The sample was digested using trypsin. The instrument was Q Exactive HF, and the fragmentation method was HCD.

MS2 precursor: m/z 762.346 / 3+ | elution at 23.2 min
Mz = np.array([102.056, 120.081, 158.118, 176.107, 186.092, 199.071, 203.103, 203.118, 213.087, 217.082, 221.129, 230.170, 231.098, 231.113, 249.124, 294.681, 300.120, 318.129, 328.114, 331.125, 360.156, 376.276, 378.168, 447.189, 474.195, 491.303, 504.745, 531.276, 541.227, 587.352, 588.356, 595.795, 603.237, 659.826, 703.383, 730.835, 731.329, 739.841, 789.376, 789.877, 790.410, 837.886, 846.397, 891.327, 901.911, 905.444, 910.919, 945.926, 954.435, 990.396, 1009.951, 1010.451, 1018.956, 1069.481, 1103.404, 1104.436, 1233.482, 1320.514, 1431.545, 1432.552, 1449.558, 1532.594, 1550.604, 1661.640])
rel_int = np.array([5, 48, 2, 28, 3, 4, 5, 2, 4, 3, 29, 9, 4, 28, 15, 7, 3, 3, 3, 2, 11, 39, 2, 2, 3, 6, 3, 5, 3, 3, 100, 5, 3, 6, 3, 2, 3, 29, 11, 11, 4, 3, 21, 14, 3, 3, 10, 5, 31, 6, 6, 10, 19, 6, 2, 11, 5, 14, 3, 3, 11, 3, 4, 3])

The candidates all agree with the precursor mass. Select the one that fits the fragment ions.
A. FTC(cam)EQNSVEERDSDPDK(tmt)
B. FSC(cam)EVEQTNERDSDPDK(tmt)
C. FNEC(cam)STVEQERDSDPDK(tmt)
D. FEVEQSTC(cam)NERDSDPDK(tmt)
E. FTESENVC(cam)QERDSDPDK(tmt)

E
Count of matched b and y ions: 12 for A, 10 for B, 11 for C, 10 for D and 19 for E.

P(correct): 99%
Explained peaks:
376.276,y1+
491.303,y2+
588.356,y3+
294.681,y3++
703.383,y4+
790.410,y5+
905.444,y6+
531.276,y7++
595.795,y8++
659.826,y9++
739.841,y10++
789.376,y11++
846.397,y12++
910.919,y13++
954.435,y14++
1018.956,y15++
1069.481,y16++
249.124,b2+
378.168,b3+
730.835,y10-H2O++
731.329,y10-NH3++
837.886,y12-NH3++
901.911,y13-H2O++
945.926,y14-NH3++
1009.951,y15-H2O++
1010.451,y15-NH3++
231.113,b2-H2O+
360.156,b3-H2O+
447.189,b4-H2O+
221.129,a2+
199.071,internal ES-H2O
203.103,internal TE-CO
213.087,internal DP
217.082,internal ES
231.098,internal TE
300.120,internal SDP
318.129,internal TES
328.114,internal DPD
331.125,internal SEN
474.195,internal RDSD
102.056,immonium E
120.081,immonium F
230.170,tag ion
789.877,y11++ 13C